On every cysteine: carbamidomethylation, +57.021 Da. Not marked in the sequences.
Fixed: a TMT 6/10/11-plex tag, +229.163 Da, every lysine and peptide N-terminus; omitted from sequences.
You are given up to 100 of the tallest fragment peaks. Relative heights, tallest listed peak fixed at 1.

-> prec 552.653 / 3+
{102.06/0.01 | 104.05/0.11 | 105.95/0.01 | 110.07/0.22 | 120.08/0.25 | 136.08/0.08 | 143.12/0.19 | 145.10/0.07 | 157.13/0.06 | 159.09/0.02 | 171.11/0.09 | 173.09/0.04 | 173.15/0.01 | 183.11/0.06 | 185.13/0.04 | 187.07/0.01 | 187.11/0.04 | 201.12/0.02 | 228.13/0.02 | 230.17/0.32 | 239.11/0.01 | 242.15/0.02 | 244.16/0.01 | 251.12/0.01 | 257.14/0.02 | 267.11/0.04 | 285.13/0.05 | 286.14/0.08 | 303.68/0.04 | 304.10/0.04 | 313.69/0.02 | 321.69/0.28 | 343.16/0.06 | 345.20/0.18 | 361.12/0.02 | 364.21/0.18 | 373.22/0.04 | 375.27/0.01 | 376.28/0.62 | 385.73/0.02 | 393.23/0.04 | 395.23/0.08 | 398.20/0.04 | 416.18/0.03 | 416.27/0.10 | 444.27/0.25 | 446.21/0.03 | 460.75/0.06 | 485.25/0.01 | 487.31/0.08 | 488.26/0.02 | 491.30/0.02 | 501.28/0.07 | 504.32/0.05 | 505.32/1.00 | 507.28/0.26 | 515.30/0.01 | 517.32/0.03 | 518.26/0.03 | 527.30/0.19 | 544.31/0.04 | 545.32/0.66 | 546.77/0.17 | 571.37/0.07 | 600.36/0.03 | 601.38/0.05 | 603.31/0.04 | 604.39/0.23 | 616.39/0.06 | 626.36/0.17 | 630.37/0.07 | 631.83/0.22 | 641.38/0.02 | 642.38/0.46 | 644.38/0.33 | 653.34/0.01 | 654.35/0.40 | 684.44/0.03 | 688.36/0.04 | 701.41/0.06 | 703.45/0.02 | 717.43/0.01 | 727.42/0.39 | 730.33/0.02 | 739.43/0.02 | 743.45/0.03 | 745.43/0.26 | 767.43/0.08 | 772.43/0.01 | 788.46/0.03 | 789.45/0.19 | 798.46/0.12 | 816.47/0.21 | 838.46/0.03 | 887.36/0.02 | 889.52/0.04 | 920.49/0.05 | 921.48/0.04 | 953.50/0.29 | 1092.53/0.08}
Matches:
#1 YNFIADVVEK (prob. 99%)
Mods: only the fixed ones | Elemental formula: C72[13C]8H124N14[15N]2O21 | Calculated monoisotopic mass: 1654.9336 Da | Bond coverage: 9 of 9 | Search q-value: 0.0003 | Neutral mass: 1654.937 Da | Order not fixed by the main ion series: none
Fragment annotation:
376.28,y1
505.32,y2
604.39,y3
889.52,y6
393.23,b1
507.28,b2
654.35,b3
767.43,b4
838.46,b5
953.50,b6
487.31,y2-H2O
244.16,y2-H2O++
626.36,a3
739.43,a4
286.14,ADV internal
102.06,imm. E
120.08,imm. F
136.08,imm. Y
230.17,tag ion

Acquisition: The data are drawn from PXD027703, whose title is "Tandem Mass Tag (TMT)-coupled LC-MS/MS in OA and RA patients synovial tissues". Organism of origin: Homo sapiens. The sample: run type: fraction series; material: synovial tissue; mixed groups: rheumatoid arthritis pools and osteoarthritis pools; extract: high pH reversed-phase peptide fraction. Enzymatic digestion was performed using trypsin. Measured on Q Exactive (HCD).